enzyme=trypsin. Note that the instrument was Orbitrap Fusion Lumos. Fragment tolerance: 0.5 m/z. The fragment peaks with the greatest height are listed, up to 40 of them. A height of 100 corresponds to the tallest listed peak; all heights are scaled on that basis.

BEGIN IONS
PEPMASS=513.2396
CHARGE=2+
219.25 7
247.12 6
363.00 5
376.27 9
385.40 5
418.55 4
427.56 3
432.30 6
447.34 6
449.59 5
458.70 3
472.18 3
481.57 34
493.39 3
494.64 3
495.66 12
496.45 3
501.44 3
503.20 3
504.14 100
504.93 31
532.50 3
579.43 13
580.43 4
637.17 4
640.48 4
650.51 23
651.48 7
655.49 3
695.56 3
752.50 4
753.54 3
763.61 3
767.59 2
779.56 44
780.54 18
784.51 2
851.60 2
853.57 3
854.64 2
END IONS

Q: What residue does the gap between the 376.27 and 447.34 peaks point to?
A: Difference 71.07, in line with alanine (A) (residue mass 71.04).

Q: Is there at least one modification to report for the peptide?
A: Yes, namely oxidation on M1.

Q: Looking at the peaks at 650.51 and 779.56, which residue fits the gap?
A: gap=129.05; residue=glutamate (E); residue mass=129.04

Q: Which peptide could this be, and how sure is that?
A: {"M(ox)VEAFQER": 0.99}

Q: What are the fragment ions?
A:
- a2, 219.25
- b3, 376.27
- y3, 432.30
- b4, 447.34
- precursor-H2O++, 504.14
- y4, 579.43
- y4 isotope, 580.43
- y5, 650.51
- y5 isotope, 651.48
- y6, 779.56
- y6 isotope, 780.54
- b7, 851.60

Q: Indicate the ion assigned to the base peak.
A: Peak at m/z 504.14, assigned precursor-H2O++: the whole peptide after loss of water.

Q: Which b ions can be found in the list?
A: b3, b4 and b7.

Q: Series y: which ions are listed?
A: y3, y4, y5 and y6.